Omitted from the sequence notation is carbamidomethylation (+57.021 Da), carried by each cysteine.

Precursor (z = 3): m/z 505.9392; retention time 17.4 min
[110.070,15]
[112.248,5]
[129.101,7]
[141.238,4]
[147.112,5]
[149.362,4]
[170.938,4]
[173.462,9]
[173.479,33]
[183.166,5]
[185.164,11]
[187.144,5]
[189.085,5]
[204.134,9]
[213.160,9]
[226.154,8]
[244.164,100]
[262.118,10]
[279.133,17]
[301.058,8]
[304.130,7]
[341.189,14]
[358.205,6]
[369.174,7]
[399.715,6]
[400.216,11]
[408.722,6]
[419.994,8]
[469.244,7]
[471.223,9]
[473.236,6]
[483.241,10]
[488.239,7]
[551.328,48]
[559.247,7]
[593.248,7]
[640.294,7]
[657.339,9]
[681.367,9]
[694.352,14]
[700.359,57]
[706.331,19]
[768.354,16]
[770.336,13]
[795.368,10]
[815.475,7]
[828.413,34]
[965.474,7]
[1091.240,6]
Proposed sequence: VRDTLDQHPIHGK
Confidence: secure
Mods: none | Chemical formula: C65H106N22O20 | Monoisotopic mass: 1514.7954 Da | Precursor error: +0.3 ppm | Matched intensity: 35% | Cleavages seen: 6 of 12 | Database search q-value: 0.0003
Assignments: imm H (110.070) | y1-H2O (129.101) | y1 (147.112) | y2 (204.134) | y3 (341.189) | y7-NH3^2 (400.216) | y7^2 (408.722) | b8^2 (483.241) | y5 (551.328) | b6 (700.359) | b7 (828.413) | b8 (965.474)

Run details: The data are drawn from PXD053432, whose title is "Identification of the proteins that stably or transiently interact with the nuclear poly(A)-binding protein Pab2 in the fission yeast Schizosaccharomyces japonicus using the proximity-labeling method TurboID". Organism(s): Schizosaccharomyces japonicus. Digestion was done with trypsin. Spectra from Orbitrap Fusion, fragmentation method HCD.